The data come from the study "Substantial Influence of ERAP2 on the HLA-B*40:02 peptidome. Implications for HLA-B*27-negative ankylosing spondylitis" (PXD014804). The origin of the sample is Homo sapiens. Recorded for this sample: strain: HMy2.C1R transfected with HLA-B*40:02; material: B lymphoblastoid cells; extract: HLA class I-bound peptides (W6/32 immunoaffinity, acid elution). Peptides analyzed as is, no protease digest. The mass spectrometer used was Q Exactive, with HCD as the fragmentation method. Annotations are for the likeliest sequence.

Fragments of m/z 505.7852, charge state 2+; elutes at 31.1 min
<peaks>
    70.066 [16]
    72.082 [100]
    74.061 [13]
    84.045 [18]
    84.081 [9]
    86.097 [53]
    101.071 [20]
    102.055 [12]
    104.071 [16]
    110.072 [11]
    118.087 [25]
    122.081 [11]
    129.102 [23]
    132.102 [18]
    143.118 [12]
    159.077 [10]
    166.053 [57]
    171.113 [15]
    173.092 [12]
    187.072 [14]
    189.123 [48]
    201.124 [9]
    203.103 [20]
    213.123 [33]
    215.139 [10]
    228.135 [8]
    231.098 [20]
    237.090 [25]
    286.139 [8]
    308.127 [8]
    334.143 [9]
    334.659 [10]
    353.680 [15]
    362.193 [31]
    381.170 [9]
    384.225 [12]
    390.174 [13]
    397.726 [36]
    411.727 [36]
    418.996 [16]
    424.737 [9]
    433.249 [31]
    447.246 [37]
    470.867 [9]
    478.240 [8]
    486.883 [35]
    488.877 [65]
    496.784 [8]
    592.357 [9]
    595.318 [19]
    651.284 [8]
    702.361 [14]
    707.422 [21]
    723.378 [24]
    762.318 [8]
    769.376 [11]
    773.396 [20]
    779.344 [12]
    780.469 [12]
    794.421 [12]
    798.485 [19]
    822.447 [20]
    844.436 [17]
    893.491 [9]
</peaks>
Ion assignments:
y(1): 118.09
y(2): 189.12
y(7): 780.47
b(2): 231.10
b(5): 595.32
b(6): 723.38
b(6)^2: 362.19
b(7): 822.45
b(7)^2: 411.73
b(8): 893.49
b(8)^2: 447.25
y(2)-H2O: 171.11
b(4)-H2O: 478.24
b(6)-NH3^2: 353.68
a(1): 74.06
a(2): 203.10
precursor-H2O^2: 496.78
immonium V: 72.08
immonium E-H2O: 84.05
immonium K-NH3: 84.08
immonium Q: 101.07
immonium E: 102.06
immonium H: 110.07
Putative IDs:
  TEKHVQVAV: 99%
Mods: none; Formula: C44H75N13O14; Theoretical neutral mass: 1009.5556 Da; Mass error: +0.2 ppm; Cleavages seen: 5 of 8; Source protein: S-phase kinase-associated protein 2 (SKP2, Q13309); Location: 270-278; Neutral mass: 1009.556 Da; Order not shown by the fragments: T1-E2, K3-V5